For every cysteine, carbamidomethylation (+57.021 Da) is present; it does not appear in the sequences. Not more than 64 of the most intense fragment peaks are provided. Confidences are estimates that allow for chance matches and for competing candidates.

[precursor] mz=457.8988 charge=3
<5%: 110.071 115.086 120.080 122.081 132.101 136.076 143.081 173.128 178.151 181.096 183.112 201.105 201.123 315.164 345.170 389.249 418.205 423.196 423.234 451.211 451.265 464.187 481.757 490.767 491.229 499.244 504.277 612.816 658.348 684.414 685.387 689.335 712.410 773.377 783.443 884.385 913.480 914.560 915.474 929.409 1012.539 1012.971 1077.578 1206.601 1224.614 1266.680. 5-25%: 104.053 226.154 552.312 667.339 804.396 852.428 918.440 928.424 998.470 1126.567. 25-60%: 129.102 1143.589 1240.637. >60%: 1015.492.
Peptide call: MPKPNHDTLRY
Est. probability: 99%
Other possibilities: none found
Molecular formula: C60H94N18O17S; Calculated mass: 1370.6765 Da; Precursor error: -1.4 ppm; Share of listed intensity explained: 73%; Backbone bonds with an ion: 8 of 10; Residues the ladder does not order: L9-Y11
Explained peaks:
* 104.053 = imm. M
* 110.071 = imm. H
* 136.076 = imm. Y
* 201.105 = a2
* 226.154 = int PK
* 451.211 = y7-NH3^2
* 451.265 = y3
* 464.187 = int PNHD
* 499.244 = y8-H2O^2
* 552.312 = y4
* 667.339 = y5
* 689.335 = int PKPNHD
* 804.396 = y6
* 918.440 = y7
* 998.470 = y8-NH3
* 1015.492 = y8
* 1126.567 = y9-NH3
* 1143.589 = y9
* 1240.637 = y10

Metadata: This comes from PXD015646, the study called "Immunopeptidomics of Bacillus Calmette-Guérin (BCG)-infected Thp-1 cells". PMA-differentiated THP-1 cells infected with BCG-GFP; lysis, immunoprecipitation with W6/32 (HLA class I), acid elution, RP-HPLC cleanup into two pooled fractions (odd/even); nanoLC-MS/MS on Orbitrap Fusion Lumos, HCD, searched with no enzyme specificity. Recorded for this sample: organism: Homo sapiens infected with Mycobacterium bovis BCG; strain: THP-1; material: macrophage-like cells (PMA-differentiated); treatment: infection with BCG-GFP; extract: HLA class I-bound peptides (W6/32 immunoprecipitation); fraction: pooled odd HPLC fractions. A protease was not used on the sample before the peptides were measured. The spectra were recorded on Orbitrap Fusion Lumos.